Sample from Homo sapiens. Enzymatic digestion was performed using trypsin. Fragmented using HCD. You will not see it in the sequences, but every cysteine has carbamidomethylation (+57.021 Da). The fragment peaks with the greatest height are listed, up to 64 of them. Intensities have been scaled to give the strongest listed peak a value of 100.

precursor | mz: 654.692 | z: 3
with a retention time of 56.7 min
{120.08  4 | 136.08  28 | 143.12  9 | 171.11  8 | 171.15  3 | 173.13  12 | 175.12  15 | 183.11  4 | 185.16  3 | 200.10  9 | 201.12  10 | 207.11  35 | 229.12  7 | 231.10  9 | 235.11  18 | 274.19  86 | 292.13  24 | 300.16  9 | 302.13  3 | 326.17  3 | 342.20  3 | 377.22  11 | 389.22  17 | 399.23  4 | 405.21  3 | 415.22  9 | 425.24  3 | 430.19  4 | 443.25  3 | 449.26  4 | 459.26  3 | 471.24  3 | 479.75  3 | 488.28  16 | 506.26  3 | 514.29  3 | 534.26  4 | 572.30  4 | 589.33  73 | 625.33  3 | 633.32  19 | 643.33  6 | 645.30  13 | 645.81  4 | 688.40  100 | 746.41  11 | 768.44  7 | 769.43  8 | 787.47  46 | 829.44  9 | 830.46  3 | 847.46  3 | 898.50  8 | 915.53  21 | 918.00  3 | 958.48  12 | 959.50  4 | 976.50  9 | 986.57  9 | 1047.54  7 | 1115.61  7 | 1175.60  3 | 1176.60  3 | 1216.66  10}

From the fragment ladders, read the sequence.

A neutral mass of 1961.054 Da follows from the precursor at m/z 654.692 with charge 3+.

y series read C-terminus first; origin at water plus a proton (19.018):
y1 175.12: +156.10 = R
y2 274.19: +99.07 = V
y3 389.22: +115.03 = D
y4 488.28: +99.06 = V
y5 589.33: +101.05 = T
y6 688.40: +99.07 = V
y7 787.47: +99.07 = V
y8 915.53: +128.06 = Q
y9 986.57: +71.04 = A
y10 1115.61: +129.04 = E
y11 1216.66: +101.05 = T
Going from the last y ion to the whole peptide (MH+): 745.40 = a stretch of undetermined residues

For the b series, read from the N-terminus and start from a proton (1.007):
b2 235.11: +234.10 = maybe A + Y, or F + S, or H + P; order not shown
b3 292.13: +57.02 = G
b4 405.21: +113.08 = L/I
b5 534.26: +129.05 = E
b6 633.32: +99.06 = V
b7 746.41: +113.09 = L/I
b8 847.46: +101.05 = T
b9 976.50: +129.04 = E
b10 1047.54: +71.04 = A
b11 1175.60: +128.06 = Q

That gives [gap 234.10]GLEVLTEAQVVTVDVR; these steps do not settle the rest. L is written for L/I.

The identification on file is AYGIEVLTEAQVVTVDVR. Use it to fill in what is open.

AY accounts for the 234.10 gap (calc. 234.100).
Peptide mass: 1961.047 Da (calculated).

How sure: confident, 99%
Matched peaks: 175.12: y1, 274.19: y2, 389.22: y3, 488.28: y4, 589.33: y5, 688.40: y6, 787.47: y7, 915.53: y8, 986.57: y9, 1115.61: y10, 1216.66: y11, 235.11: b2, 292.13: b3, 405.21: b4, 534.26: b5, 633.32: b6, 746.41: b7, 847.46: b8, 976.50: b9, 1047.54: b10, 1175.60: b11, 898.50: y8-NH3, 449.26: y8-H2O++, 829.44: b8-H2O, 958.48: b9-H2O, 207.11: a2, 377.22: a4, 506.26: a5, 143.12: GI-CO internal, 171.11: GI internal, 173.13: VT-CO internal, 183.11: VT-H2O internal, 200.10: AQ internal, 201.12: VT internal, 229.12: EV internal, 231.10: TE internal, 300.16: GIE internal, 302.13: TEA internal, 342.20: IEV internal, 399.23: GIEV internal, 415.22: LTEA internal, 430.19: TEAQ internal, 443.25: EVLT internal, 136.08: Imm-Y, 1176.60: b11 13C